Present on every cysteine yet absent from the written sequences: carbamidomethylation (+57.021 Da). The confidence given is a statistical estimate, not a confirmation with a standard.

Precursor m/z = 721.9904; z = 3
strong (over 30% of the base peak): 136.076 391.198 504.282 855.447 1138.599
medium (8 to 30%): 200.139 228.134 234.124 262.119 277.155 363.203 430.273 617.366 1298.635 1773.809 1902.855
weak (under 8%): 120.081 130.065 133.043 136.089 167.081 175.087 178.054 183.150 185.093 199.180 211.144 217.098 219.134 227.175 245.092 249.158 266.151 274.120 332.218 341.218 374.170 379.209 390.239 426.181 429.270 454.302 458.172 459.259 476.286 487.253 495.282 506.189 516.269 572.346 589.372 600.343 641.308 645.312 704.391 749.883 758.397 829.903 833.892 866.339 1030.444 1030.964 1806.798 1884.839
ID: NFEDCSLCPSVPIEHGFR
ID confidence: 99%
Competing matches: nothing close
Calculated mass: 2162.9514 Da
Bond coverage: 11 of 17
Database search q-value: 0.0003
Protein match: Protein TASOR (TASOR, Q9UK61)
Position in protein: 882-899
Precursor neutral mass: 2162.949 Da
Specificity: one end was not made by the enzyme
Order not fixed by the main ion series: N1-F2, S6-L7, P9-V11, G16-R18
Peak identities:
ion	m/z
y3 +GFR	379.21
y4 +H	516.27
y5 +E	645.31
y6 +I	758.40
y7 +P	855.45
y10 +PSV	1138.60
y11 +C	1298.64
y13(2+) +SL	749.88
y14(2+) +C	829.90
y15 +D	1773.81
y16 +E	1902.86
b2 +NF	262.12
b4 +ED	506.19
b7 +CSL	866.34
y11-17(2+)	641.31
y16-18	1884.84
b2-17	245.09
a2	234.12
F immonium	120.08
C(cam) immonium	133.04

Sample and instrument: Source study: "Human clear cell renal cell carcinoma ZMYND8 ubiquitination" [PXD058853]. The sample was obtained from Homo sapiens. Sample conditions: strain: HEK293T; material: cell lysate immunoprecipitate; genotype: overexpression of tagged ZMYND8, ubiquitin and SPOP. For digestion, trypsin was used. Measured on LTQ Orbitrap Elite. Note that fragments of known charge are reported as if singly charged.